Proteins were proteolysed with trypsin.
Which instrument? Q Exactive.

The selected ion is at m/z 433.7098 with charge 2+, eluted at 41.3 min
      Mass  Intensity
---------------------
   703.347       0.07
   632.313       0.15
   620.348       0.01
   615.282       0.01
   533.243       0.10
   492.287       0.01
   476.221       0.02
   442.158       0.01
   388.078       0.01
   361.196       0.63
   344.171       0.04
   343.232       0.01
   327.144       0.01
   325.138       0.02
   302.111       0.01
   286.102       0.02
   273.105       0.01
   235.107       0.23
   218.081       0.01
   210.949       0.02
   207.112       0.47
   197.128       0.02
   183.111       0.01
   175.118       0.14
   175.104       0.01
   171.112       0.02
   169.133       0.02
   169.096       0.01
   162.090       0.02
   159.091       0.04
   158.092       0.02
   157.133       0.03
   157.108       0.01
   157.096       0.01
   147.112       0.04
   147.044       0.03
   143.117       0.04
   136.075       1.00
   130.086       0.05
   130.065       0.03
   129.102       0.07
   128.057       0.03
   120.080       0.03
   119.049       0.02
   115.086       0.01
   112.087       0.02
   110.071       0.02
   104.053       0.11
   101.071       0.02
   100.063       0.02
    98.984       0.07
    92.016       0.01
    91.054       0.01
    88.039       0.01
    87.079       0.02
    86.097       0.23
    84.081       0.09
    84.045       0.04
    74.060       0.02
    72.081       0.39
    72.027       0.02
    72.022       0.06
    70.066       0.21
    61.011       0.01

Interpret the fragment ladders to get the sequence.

At charge 2+, a precursor m/z of 433.7098 gives a neutral mass of 865.405 Da.

y series (read from the C-terminus; start 19.018, water plus a proton):
y1 175.118: +156.100 = R
y2 361.196: +186.078 = W
y3 476.221: +115.025 = D
y4 533.243: +57.022 = G
y5 632.313: +99.070 = V
y6 703.347: +71.034 = A
From the last y ion to the intact peptide (MH+): 163.07 = Y

Match = YAVGDWR, mass (calc.) = 865.408 Da.

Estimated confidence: very strong
Interpreted peaks:
| m/z | ion |
|---|---|
| 72.081 | V immonium |
| 88.039 | D immonium |
| 112.087 | R-NH3 immonium |
| 129.102 | internal VG-CO |
| 136.075 | Y immonium |
| 143.117 | internal AV-CO |
| 157.096 | internal VG |
| 157.108 | y1-H2O |
| 158.092 | y1-NH3 |
| 159.091 | W immonium |
| 171.112 | internal AV |
| 175.118 | y1 |
| 207.112 | a2 |
| 235.107 | b2 |
| 302.111 | internal DW |
| 344.171 | y2-NH3 |
| 361.196 | y2 |
| 476.221 | y3 |
| 533.243 | y4 |
| 615.282 | y5-NH3 |
| 632.313 | y5 |
| 703.347 | y6 |